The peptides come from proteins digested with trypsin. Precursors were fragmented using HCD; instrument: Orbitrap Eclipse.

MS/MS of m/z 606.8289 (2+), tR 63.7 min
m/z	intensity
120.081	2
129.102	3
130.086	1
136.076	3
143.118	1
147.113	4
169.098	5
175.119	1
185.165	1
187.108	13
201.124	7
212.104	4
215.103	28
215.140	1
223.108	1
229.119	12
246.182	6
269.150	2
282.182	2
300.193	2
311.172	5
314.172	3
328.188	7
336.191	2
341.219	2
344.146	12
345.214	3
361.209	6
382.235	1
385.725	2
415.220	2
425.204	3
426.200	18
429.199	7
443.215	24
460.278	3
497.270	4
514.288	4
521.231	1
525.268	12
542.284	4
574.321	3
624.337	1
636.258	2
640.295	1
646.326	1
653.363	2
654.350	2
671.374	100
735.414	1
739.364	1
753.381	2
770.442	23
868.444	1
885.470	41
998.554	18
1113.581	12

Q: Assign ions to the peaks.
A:
147.11,y1
246.18,y2
361.21,y3
460.28,y4
574.32,y5
671.37,y6
336.19,y6^2
770.44,y7
385.73,y7^2
885.47,y8
998.55,y9
1113.58,y10
215.10,b2
328.19,b3
443.22,b4
542.28,b5
753.38,b7
129.10,y1-H2O
130.09,y1-NH3
653.36,y6-H2O
654.35,y6-NH3
868.44,y8-NH3
425.20,b4-H2O
187.11,a2
300.19,a3
415.22,a4
514.29,a5
201.12,int(DI-CO)
212.10,int(PN)
229.12,int(DI)
311.17,int(VPN)
314.17,int(VDV)
344.15,int(DID)
426.20,int(DVPN)
525.27,int(PNVDV)

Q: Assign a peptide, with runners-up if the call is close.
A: VDIDVPNVDVK
Match probability: 99%
Other possibilities: none found

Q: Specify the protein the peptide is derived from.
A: Neuroblast differentiation-associated protein AHNAK isoform X20 (Ahnak, A0A9J7GVT0), residues 859 to 869 (shared; other genes: 1).